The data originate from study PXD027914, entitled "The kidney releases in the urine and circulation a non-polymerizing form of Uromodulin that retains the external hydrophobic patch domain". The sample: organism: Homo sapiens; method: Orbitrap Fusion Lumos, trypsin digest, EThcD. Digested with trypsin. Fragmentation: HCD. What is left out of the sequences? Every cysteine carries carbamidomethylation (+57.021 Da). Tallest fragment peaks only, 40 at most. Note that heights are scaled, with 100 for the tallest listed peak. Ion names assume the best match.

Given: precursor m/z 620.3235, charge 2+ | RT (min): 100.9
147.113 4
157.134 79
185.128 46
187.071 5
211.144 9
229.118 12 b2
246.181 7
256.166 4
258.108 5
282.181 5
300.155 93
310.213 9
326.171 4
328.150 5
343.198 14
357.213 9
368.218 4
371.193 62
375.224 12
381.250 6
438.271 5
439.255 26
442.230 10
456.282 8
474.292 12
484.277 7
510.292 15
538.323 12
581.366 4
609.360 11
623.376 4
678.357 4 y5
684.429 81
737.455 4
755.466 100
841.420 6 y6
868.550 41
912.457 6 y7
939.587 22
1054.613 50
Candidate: IDVAYFDQLR - 0.90
Molecular formula: C57H86N14O17; Theoretical neutral mass: 1238.6295 Da; Mass error: +2.3 ppm; Bond coverage: 4 of 9; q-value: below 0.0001
Likely also present: ALDAIAPLVEVK (2+, m/z 619.87): y1 at 147.11; b2 at 185.13; y2 at 246.18; b3 at 300.16; b4 at 371.19; y3 at 375.22; y4 at 474.29; b5 at 484.28; y6 at 684.43; y7 at 755.47; y8 at 868.55; y9 at 939.59; y10 at 1054.61